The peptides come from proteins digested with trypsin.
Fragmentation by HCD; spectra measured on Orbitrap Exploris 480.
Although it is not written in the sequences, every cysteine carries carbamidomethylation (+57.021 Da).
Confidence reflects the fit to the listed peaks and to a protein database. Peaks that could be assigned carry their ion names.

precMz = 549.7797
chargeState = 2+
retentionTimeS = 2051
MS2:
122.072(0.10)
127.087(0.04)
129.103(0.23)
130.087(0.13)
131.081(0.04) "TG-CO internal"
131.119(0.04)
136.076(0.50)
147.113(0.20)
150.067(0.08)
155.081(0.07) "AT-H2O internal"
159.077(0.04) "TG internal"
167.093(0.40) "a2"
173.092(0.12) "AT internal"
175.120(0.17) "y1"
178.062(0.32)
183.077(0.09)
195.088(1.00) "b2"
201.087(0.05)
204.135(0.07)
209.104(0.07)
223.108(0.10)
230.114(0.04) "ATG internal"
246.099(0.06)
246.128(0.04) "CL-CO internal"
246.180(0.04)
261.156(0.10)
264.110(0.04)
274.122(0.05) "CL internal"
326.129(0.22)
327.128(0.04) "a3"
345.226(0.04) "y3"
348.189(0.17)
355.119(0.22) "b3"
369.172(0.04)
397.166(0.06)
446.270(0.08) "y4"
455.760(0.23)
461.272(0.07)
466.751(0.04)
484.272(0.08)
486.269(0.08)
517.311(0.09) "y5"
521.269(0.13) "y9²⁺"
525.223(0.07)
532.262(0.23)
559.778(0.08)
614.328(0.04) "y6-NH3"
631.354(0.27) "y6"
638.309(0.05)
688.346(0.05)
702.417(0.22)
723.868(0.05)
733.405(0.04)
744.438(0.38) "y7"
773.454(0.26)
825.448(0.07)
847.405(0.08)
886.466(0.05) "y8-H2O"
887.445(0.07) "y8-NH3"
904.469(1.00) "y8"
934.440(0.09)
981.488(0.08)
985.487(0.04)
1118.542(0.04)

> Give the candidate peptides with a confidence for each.
GHCLNATGLR
Certainty: secure, 99%
Likely interfering peptide: MGHAGAIISGGK [z=2] - 147.113 y1, 204.135 y2, 261.156 y3, 326.129 b3, 348.189 y4, 397.166 b4, 461.272 y5, 525.223 b6, 638.309 b7, 702.417 y8, 773.454 y9